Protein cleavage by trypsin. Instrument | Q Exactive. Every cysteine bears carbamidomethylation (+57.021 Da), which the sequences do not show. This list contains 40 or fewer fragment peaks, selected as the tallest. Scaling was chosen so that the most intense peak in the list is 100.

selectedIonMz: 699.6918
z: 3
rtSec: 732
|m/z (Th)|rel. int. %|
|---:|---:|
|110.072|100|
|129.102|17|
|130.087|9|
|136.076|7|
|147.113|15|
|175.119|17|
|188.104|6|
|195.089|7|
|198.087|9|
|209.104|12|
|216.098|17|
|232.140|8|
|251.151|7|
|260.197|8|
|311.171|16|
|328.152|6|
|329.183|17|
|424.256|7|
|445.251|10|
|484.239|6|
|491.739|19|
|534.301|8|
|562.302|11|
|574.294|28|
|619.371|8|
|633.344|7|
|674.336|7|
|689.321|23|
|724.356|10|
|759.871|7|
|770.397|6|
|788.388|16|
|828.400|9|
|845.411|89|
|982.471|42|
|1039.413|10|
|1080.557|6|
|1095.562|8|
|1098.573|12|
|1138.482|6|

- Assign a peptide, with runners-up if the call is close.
  QSLLHAHNTLHGVDENVGR (0.99)

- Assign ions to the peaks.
  110.072 [imm. H], 175.119 [y1], 188.104 [a2], 195.089 [internal HG], 198.087 [b2-H2O], 209.104 [internal HA], 216.098 [b2], 232.140 [y2], 251.151 [internal LH], 311.171 [b3-H2O], 329.183 [b3], 424.256 [b4-H2O], 445.251 [y4], 491.739 [y9 2+], 562.302 [b5-NH3], 574.294 [y5], 689.321 [y6], 724.356 [y13 2+], 759.871 [y14 2+], 770.397 [b7-NH3], 788.388 [y7], 828.400 [y15 2+], 845.411 [y8], 982.471 [y9], 1095.562 [y10], 1098.573 [b10-NH3]

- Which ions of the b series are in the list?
  b2 and b3.

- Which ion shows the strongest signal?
  m/z: 110.072 | Ion: imm. H | Description: the immonium ion of histidine